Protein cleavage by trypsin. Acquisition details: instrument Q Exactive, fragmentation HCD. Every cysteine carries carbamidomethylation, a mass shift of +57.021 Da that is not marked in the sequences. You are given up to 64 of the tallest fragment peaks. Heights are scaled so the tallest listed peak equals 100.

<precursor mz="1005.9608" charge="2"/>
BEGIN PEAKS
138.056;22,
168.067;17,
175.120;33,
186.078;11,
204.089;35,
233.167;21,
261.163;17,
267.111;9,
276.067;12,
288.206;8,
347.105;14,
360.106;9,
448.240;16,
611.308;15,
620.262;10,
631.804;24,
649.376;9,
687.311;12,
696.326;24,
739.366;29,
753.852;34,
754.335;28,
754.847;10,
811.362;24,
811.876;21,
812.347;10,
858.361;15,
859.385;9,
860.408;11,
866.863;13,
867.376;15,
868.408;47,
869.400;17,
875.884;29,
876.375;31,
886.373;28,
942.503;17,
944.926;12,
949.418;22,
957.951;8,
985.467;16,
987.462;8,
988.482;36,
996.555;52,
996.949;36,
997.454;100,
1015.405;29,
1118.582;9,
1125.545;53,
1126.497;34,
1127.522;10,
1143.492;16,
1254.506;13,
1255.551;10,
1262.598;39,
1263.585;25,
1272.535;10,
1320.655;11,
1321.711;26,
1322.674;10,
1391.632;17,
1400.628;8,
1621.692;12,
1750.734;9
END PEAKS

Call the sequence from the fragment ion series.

The neutral mass calculated from the precursor m/z 1005.9608 and charge 2+ is 2009.907 Da.

Take water plus a proton (19.018) as the start and read the y series from the C-terminus:
y1 175.120: +156.102 = R
y2 288.206: +113.086 = L/I
y3 448.240: +160.034 = C(+57.02)
y4 611.308: +163.068 = Y
y5 739.366: +128.058 = Q
y6 868.408: +129.042 = E
y8 1125.545: +257.137 = a gap consistent with E + K, or R + T
y9 1262.598: +137.053 = H
y10 1391.632: +129.034 = E
y12 1621.692: +230.060 = a gap consistent with D + D
y13 1750.734: +129.042 = E
Step from the final y ion to the whole peptide (MH+): 260.18 = a gap of unknown composition

Take a proton (1.007) as the start and read the b series from the N-terminus:
b2 261.163: +260.156 = a gap consistent with F + L/I
b? 620.262: +359.099 = a gap of unknown composition
b? 886.373: +266.111 = a gap consistent with E + H
b? 1015.405: +129.032 = E
b? 1143.492: +128.087 = K
b? 1272.535: +129.043 = E

Result: (260.156 Da)E(230.060 Da)EHEKEQYCLR, incomplete where a mass is shown. Read L as L or I.

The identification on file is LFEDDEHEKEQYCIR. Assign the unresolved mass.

260.156: LF, 260.152 by calculation
230.060: DD, 230.054 by calculation
The whole peptide comes to 2009.879 Da, against 2009.907 measured.

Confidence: firm, 99%
Fragment assignments: 175.120 y1, 288.206 y2, 448.240 y3, 611.308 y4, 739.366 y5, 868.408 y6, 1125.545 y8, 1262.598 y9, 631.804 y9 2+, 1391.632 y10, 696.326 y10 2+, 753.852 y11 2+, 1621.692 y12, 811.362 y12 2+, 1750.734 y13, 875.884 y13 2+, 949.418 y14 2+, 261.163 b2, 620.262 b5, 886.373 b7, 1015.405 b8, 1143.492 b9, 1272.535 b10, 1400.628 b11, 687.311 y10-H2O 2+, 866.863 y13-H2O 2+, 867.376 y13-NH3 2+, 1126.497 b9-NH3, 1254.506 b10-H2O, 233.167 a2, 996.949 prec-H2O 2+, 997.454 prec-NH3 2+, 267.111 int EH, 360.106 int EDD